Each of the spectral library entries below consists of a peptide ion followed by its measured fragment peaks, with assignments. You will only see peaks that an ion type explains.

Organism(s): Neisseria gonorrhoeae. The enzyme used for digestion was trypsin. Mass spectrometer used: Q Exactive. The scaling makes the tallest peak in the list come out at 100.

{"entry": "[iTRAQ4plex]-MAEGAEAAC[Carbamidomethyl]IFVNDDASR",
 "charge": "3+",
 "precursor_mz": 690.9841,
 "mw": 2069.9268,
 "peaks": {"733.330": [100.00, "b6"], "923.422": [72.41, "y8"], "804.368": [71.68, "b7"], "604.288": [48.68, "b5"], "776.352": [47.53, "y7"], "677.284": [38.87, "y6"], "875.406": [30.13, "b8"], "533.251": [26.34, "b4"], "333.189": [25.85, "y3"], "1036.503": [23.61, "y9"], "448.215": [21.90, "y4"], "175.119": [21.34, "y1"], "120.081": [20.83, "immonium F"], "145.109": [20.28, "intact tag"], "476.230": [18.93, "b3"], "133.043": [10.85, "immonium C(cam)"], "1035.434": [9.20, "b9"], "315.178": [9.18, "y3-H2O"], "563.241": [8.15, "y5"], "1196.540": [8.07, "y10"], "576.291": [6.89, "a5"], "705.337": [6.38, "a6"], "660.259": [5.94, "y6-NH3"], "1007.445": [5.33, "a9"], "276.148": [5.08, "b1"], "347.188": [4.87, "b2"], "245.125": [4.64, "y2-NH3"], "230.077": [4.43, "int ND"]}}
ID confidence: near certain

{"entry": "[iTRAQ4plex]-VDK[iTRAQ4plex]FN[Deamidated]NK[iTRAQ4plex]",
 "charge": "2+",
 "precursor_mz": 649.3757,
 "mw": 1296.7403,
 "peaks": {"1297.747": [100.00, "p"], "405.257": [26.64, "y2"], "893.491": [19.64, "b5"], "939.565": [12.72, "y5"], "145.110": [8.89, "intact tag"], "291.215": [8.34, "y1"], "631.405": [6.19, "b3"], "535.299": [5.44, "int DK[iTRAQ4plex]F"], "520.287": [5.04, "y3"], "359.203": [4.69, "b2"], "1054.562": [3.19, "y6"], "667.353": [3.01, "y4"], "388.228": [2.62, "y2-NH3"], "1007.536": [2.30, "b6"], "778.473": [1.99, "b4"], "603.407": [1.64, "a3"], "216.183": [1.12, "a1"], "244.179": [1.02, "b1"]}}
ID confidence: near certain